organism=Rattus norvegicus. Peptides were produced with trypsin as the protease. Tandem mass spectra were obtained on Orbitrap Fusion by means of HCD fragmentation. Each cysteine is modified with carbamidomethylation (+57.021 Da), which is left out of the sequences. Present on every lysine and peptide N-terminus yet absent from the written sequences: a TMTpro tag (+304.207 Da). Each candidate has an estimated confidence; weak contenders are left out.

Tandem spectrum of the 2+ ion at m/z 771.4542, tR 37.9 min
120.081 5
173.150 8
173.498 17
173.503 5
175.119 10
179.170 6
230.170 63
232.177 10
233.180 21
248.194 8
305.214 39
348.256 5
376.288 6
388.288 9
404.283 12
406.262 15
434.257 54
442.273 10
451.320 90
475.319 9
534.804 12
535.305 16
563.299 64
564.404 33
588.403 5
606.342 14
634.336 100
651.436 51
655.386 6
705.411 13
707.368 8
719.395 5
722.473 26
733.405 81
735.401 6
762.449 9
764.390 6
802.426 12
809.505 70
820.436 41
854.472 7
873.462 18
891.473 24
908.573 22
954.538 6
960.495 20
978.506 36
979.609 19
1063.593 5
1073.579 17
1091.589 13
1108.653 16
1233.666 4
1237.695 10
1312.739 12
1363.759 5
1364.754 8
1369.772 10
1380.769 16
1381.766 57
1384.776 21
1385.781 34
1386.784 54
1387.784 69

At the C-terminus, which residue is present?
That is lysine (K).

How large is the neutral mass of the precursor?
Take the m/z, subtract 1.00728, multiply what remains by 2, and you get 1540.894 Da.

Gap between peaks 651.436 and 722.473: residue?
Taking the difference yields 71.037, in agreement with alanine (A), residue mass 71.037.

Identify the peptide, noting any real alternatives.
EEAVSASLK
Estimated probability: 99%

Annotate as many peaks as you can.
305.214 whole tag, 406.262 a1, 434.257 b1, 451.320 y1, 535.305 a2, 563.299 b2, 564.404 y2, 606.342 a3, 634.336 b3, 651.436 y3, 705.411 a4, 722.473 y4, 733.405 b4, 762.449 prec-18^2, 802.426 b5-18, 809.505 y5, 820.436 b5, 873.462 b6-18, 891.473 b6, 908.573 y6, 960.495 b7-18, 978.506 b7, 979.609 y7, 1063.593 a8, 1073.579 b8-18, 1091.589 b8, 1108.653 y8

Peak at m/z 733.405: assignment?
The ion b4 gives the peak at m/z 733.405; it corresponds to the first 4 residues (EEAV), charge 1+.

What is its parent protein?
Lumican (Lum, P51886), residues 173 to 181.

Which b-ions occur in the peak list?
b1, b2, b3, b4, b5, b6, b7 and b8.

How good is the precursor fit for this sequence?
With a calculated m/z of 771.4552, the error comes to -1.2 ppm.